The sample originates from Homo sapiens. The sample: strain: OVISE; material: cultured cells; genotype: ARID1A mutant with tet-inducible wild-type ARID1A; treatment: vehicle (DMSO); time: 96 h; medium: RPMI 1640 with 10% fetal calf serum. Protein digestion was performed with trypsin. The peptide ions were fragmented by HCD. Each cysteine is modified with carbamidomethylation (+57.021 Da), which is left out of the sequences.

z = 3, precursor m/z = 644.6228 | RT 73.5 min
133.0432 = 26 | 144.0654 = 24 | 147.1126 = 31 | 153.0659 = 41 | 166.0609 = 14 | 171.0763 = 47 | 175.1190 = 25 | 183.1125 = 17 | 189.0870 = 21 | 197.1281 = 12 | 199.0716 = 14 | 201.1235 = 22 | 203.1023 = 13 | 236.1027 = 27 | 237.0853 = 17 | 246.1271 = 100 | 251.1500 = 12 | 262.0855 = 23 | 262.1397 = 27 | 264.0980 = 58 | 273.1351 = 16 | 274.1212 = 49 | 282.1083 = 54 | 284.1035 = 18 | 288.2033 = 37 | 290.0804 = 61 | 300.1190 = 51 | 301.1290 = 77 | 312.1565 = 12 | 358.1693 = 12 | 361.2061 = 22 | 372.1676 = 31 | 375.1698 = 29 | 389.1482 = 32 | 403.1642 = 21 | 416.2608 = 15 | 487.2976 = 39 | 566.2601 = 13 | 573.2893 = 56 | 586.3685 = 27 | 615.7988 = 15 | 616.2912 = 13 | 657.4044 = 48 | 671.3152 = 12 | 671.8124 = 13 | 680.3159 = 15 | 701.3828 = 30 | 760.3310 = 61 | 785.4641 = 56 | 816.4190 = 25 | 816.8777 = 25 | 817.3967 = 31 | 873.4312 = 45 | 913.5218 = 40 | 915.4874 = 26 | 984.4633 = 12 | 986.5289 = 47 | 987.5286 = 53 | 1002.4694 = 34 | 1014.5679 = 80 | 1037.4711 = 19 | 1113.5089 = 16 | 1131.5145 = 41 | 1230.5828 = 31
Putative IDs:
1. [Acetyl]-EQICEVEEGDKPDVDK (0.99)
Formula: C79H126N20O34S
Calculated mass: 1930.8466 Da
Protein: Retinaldehyde dehydrogenase 3 (ALDH1A3, P47895)
Position in protein: 58-73
Identified fragments:
760.33 → y13++
573.29 → y5
282.11 → b2-H2O
300.12 → b2
873.43 → y8
1131.51 → y10
1002.47 → y9
389.15 → CEV internal
1230.58 → y11
147.11 → y1
701.38 → y6
262.14 → y2
133.04 → imm. C(cam)
816.88 → y14++
144.07 → a1
361.21 → y3
403.16 → ICE internal
1113.51 → y10-H2O
615.80 → y11++
680.32 → y12++
566.26 → y10++
671.81 → y12-H2O++ iso1
984.46 → y9-H2O
671.32 → y12-H2O++
312.16 → PDV internal